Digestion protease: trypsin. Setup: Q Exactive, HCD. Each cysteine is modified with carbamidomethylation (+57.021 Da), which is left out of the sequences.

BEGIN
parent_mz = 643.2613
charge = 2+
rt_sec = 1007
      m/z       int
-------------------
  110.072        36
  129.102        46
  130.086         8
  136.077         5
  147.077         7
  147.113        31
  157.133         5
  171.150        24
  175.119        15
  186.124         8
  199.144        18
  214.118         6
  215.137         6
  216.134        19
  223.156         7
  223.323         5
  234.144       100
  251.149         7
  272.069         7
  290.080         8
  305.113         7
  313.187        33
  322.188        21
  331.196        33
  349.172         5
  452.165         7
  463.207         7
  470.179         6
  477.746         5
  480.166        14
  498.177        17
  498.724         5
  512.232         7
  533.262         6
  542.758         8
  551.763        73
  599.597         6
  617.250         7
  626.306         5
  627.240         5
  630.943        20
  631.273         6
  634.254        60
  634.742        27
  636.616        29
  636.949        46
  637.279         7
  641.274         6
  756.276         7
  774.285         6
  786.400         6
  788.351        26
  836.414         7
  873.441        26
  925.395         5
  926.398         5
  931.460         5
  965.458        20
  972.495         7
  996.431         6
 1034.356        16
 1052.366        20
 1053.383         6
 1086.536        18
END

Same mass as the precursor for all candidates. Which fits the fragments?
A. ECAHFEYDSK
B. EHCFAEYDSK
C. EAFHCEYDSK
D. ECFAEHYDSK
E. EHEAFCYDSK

ECAHFEYDSK, labeled A. Per candidate, the matched b and y ions number 14 for A, 7 for B, 7 for C, 9 for D and 6 for E.

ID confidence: 0.99
Assigned peaks: imm(H) = 110.072 | y1-H2O = 129.102 | y1-NH3 = 130.086 | imm(Y) = 136.077 | y1 = 147.113 | y2-H2O = 216.134 | y2 = 234.144 | b2-H2O = 272.069 | b2 = 290.080 | y3 = 349.172 | y7 2+ = 463.207 | a4 = 470.179 | b4-H2O = 480.166 | b4 = 498.177 | y8 2+ = 498.724 | y4 = 512.232 | b5-H2O = 627.240 | precursor-H2O 2+ = 634.254 | precursor-NH3 2+ = 634.742 | y5 = 641.274 | b6-H2O = 756.276 | b6 = 774.285 | y6 = 788.351 | y7 = 925.395 | y7 M+1 = 926.398 | y8 = 996.431 | b8-H2O = 1034.356 | b8 = 1052.366